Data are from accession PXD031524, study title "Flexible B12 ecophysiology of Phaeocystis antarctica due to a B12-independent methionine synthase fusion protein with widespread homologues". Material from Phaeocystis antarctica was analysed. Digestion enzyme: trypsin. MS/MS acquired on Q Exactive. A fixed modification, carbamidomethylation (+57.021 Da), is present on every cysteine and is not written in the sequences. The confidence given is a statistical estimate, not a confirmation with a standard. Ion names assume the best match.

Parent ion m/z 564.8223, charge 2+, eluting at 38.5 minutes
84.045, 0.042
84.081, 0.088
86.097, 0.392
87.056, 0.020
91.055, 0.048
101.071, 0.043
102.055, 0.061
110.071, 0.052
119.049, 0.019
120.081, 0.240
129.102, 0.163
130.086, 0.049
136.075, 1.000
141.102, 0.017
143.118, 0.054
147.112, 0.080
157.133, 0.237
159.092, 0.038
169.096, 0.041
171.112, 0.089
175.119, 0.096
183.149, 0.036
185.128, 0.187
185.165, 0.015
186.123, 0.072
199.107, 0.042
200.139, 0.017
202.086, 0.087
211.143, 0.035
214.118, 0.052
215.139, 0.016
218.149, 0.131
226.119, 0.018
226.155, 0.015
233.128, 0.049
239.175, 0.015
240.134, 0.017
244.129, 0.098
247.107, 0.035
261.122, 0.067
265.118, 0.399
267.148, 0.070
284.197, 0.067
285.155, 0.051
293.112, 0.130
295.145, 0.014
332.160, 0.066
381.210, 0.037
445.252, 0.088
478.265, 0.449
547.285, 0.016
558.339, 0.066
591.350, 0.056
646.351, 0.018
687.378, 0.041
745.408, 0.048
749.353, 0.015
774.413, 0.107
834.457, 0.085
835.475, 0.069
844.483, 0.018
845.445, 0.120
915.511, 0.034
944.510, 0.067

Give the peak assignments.
84.045 (imm. E-H2O); 86.097 (imm. L/I); 101.071 (imm. Q); 102.055 (imm. E); 157.133 (a2); 175.119 (y1); 185.128 (b2); 284.197 (b3); 445.252 (y4); 558.339 (y5); 687.378 (y6); 774.413 (y7); 845.445 (y8); 944.510 (y9)

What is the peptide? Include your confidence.
AIVASEIAQAR (99%)

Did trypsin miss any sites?
The peptide contains none.

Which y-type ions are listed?
y1, y4, y5, y6, y7, y8 and y9.

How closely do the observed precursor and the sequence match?
Calc. m/z 564.8222, error +0.2 ppm.